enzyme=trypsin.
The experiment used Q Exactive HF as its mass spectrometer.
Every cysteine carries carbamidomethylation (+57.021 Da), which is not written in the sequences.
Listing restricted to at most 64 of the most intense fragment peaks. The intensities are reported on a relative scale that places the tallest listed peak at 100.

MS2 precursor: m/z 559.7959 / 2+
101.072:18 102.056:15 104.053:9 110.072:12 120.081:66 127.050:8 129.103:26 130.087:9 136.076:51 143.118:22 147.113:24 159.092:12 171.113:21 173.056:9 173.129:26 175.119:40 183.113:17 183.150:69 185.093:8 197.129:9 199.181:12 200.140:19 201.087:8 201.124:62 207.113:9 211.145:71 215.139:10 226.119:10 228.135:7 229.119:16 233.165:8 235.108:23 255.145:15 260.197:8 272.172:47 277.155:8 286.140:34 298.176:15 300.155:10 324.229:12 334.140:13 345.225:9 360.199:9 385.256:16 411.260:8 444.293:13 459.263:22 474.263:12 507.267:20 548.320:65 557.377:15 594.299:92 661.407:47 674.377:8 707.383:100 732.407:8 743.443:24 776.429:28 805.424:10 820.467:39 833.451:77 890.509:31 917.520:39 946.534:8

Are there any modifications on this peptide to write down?
No, none to report.

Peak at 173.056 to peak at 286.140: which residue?
The distance between the peaks is 113.084, which fits the residue mass of leucine or isoleucine (L/I), 113.084.

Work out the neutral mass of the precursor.
The calculation (m/z − 1.00728) × 2 returns 1117.577 Da.

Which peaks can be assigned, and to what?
{"136.08": "imm Y", "173.06": "b2", "175.12": "y1", "255.15": "y2-NH3", "272.17": "y2", "286.14": "b3", "385.26": "y3", "548.32": "y4", "661.41": "y5", "776.43": "y6", "833.45": "y7", "946.53": "y8"}

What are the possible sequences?
1. GDIGDIYIPR, 0.99